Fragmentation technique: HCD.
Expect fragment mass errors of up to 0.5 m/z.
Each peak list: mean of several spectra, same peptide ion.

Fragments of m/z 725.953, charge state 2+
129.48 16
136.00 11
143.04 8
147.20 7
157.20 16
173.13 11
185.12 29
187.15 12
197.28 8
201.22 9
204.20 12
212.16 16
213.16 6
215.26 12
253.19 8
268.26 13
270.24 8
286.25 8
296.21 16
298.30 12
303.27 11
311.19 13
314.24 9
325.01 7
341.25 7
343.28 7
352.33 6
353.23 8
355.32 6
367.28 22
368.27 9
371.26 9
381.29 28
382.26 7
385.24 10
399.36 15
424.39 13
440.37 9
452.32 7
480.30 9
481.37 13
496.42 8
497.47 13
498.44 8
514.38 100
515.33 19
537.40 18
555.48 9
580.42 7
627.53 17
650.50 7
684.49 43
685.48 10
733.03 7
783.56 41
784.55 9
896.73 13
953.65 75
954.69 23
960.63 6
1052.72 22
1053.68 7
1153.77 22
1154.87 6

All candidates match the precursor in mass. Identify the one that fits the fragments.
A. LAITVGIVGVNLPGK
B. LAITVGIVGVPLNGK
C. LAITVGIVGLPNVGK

C

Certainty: very strong, 99%
Fragment assignments: y5 (514.38) | y10 (953.65) | y7 (684.49) | y8 (783.56) | b2 (185.12) | b4-H2O (381.29) | y10 isotope (954.69) | y12 (1153.77) | y11 (1052.72) | y5 isotope (515.33) | b6-H2O (537.40) | y6 (627.53) | a2 (157.20) | b4 (399.36) | y9 (896.73) | y2-NH3 (187.15) | b3 (298.30) | y2 (204.20) | y3 (303.27) | y7 isotope (685.48) | a4 (371.26) | b5-H2O (480.30) | b6 (555.48) | y8 isotope (784.55) | y5-H2O (496.42) | b5 (498.44) | a3 (270.24) | y3-NH3 (286.25) | b7-H2O (650.50) | y11 isotope (1053.68) | y1 (147.20) | y12 isotope (1154.87)